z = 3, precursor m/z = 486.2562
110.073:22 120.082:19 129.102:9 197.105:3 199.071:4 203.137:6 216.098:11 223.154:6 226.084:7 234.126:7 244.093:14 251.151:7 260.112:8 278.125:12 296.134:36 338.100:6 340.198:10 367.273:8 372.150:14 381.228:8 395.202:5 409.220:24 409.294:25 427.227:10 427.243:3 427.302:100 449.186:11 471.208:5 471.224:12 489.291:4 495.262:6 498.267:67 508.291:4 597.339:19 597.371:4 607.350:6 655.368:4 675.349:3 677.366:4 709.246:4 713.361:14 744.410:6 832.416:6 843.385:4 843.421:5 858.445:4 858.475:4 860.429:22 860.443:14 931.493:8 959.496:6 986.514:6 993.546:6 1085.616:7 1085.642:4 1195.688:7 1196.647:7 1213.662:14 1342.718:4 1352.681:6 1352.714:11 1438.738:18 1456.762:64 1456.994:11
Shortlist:
#1 NEQVKNFVASHIA [high]
Formula: C64H101N19O20
Mass error: -0.2 ppm
Matched intensity: 60%
Cleavages seen: 11 of 12
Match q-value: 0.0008
Protein match: Apolipoprotein B-100 (APOB, P04114)
Taxon: Homo sapiens
Labelled peaks: 110.073 imm H, 120.082 imm F, 203.137 y2, 216.098 a2, 223.154 internal HI-CO, 226.084 b2-H2O, 244.093 b2, 251.151 internal HI, 278.125 internal ASH-H2O, 296.134 internal ASH, 340.198 y3, 372.150 b3, 395.202 internal VASH, 409.220 y4-H2O, 427.227 y4, 471.224 b4, 498.267 y5, 597.339 y6, 607.350 y11(2+), 675.349 b12-H2O(2+), 713.361 b6, 744.410 y7, 843.385 b7-NH3, 858.445 y8, 860.429 b7, 931.493 a8, 959.496 b8, 1085.616 y10, 1195.688 y11-H2O, 1196.647 y11-NH3, 1213.662 y11, 1342.718 y12, 1456.762 precursor

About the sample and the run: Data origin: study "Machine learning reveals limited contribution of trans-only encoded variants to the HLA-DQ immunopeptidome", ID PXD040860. Source species: Homo sapiens. Experimental condition: run type: fraction series; strain: IHW09100; material: HLA-homozygous B lymphoblastoid cells; medium: RPMI with 15% fetal bovine serum and sodium pyruvate; extract: HLA-DQ-bound peptides (SPVL3 antibody affinity eluate); fraction: RP-HPLC fraction 21. A protease was not used on the sample before the peptides were measured. These spectra were measured on TripleTOF 5600.